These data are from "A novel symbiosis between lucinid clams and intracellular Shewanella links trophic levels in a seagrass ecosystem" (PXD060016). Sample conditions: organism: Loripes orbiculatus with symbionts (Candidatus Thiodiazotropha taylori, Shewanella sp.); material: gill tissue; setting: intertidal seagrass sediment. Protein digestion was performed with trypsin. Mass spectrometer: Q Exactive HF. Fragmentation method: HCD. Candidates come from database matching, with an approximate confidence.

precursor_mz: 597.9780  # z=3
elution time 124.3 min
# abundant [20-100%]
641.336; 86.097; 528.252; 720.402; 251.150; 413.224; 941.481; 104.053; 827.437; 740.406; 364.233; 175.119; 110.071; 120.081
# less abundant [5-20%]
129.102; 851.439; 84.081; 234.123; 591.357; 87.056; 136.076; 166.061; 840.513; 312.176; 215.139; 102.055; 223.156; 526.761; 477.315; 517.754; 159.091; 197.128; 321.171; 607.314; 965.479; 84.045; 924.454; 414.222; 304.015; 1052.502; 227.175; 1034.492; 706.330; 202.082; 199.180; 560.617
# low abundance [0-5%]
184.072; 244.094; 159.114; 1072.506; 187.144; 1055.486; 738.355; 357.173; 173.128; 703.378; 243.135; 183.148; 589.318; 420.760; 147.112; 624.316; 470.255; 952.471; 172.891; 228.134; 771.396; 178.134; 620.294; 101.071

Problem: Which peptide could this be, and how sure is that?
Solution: LHILNEMNSVIDTHR 99%

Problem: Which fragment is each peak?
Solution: {"175.12": "y1", "312.18": "y2", "413.22": "y3", "528.25": "y4", "641.34": "y5", "321.17": "y5++", "740.41": "y6", "827.44": "y7", "414.22": "y7++", "941.48": "y8", "1072.51": "y9", "771.40": "y13++", "251.15": "b2", "364.23": "b3", "477.32": "b4", "591.36": "b5", "720.40": "b6", "851.44": "b7", "965.48": "b8", "1052.50": "b9", "526.76": "b9++", "624.32": "y5-NH3", "924.45": "y8-NH3", "1055.49": "y9-NH3", "706.33": "y12-NH3++", "703.38": "b6-NH3", "1034.49": "b9-H2O", "517.75": "b9-H2O++", "223.16": "a2", "184.07": "int(NS-H2O)", "199.18": "int(IL-CO)", "202.08": "int(NS)", "227.18": "int(IL)", "228.13": "int(LN)", "244.09": "int(NE)", "357.17": "int(LNE)", "84.05": "imm(E-H2O)", "86.10": "imm(L/I)", "87.06": "imm(N)", "102.06": "imm(E)", "104.05": "imm(M)", "110.07": "imm(H)"}